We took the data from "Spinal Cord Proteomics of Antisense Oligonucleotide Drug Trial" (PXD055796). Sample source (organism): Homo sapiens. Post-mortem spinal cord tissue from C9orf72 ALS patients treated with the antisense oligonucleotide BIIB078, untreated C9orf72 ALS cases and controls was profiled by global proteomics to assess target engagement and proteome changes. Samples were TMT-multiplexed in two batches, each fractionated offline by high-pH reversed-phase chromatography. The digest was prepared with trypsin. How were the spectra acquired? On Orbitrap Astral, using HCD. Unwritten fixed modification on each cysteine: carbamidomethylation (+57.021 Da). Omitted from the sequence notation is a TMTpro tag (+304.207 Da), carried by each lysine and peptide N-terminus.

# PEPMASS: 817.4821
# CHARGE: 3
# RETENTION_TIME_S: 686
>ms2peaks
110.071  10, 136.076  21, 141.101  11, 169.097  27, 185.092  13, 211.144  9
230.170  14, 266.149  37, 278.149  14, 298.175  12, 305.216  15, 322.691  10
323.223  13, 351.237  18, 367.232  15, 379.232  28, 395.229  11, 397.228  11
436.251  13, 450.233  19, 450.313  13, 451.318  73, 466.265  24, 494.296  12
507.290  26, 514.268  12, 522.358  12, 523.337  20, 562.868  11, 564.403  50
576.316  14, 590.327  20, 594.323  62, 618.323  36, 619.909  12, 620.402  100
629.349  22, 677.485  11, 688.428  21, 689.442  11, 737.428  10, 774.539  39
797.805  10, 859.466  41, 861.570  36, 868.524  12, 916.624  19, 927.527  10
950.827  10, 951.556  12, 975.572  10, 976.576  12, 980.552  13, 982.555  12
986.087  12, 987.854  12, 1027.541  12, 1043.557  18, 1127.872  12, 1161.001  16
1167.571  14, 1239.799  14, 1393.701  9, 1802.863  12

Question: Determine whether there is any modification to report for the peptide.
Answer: No modifications to list.

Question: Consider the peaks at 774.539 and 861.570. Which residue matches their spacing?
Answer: gap=87.031; residue=serine (S); residue mass=87.032

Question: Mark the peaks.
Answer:
y1: 451.318
y2: 564.403
y3: 677.485
y4: 774.539
y5: 861.570
y9: 1239.799
y9(2+): 620.402
b1: 436.251
b2: 507.290
b3: 594.323
b6: 859.466
b8: 1043.557
y8-H2O(2+): 562.868
b3-H2O: 576.316
int(PA-CO): 141.101
int(PA): 169.097
int(SP): 185.092
int(PI): 211.144
int(PPA): 266.149
int(ISP): 298.175
int(PPAI): 379.232
int(PPAPS): 450.233
int(PPAIS): 466.265
whole tag: 305.216

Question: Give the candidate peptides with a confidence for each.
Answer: MASPPAPSPAPPAISPIIK (confident, 99%)

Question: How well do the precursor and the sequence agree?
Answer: Theory gives m/z 817.4827; the error is then -0.8 ppm.